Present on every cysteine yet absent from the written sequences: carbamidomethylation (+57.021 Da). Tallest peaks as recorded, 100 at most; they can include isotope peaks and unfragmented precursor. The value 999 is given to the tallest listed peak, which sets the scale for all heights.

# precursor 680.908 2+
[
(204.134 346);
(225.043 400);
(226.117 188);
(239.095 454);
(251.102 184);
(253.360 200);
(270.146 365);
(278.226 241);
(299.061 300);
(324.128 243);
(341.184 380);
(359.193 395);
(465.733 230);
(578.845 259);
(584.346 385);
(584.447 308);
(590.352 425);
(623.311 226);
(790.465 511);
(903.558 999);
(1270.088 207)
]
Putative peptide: VSTAVLSITAK[Lactyl]AK - 0.35
Identified fragments: 903.56 -> y8, 790.47 -> y7, 590.35 -> y5, 359.19 -> b4, 341.18 -> b4-18, 270.15 -> b3-18, 578.85 -> y11-18^2

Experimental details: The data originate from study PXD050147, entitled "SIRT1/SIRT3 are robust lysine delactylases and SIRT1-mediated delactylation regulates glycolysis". The sample comes from Homo sapiens. Sample conditions: strain: HepG2; material: cells; health: hepatoblastoma; genotype: SIRT1 knockout; extract: lysine lactylation peptide enrichment (pan anti-Kla). The protein sample was treated with trypsin for digestion. Instrument used: Q Exactive HF. Fragmentation used: HCD.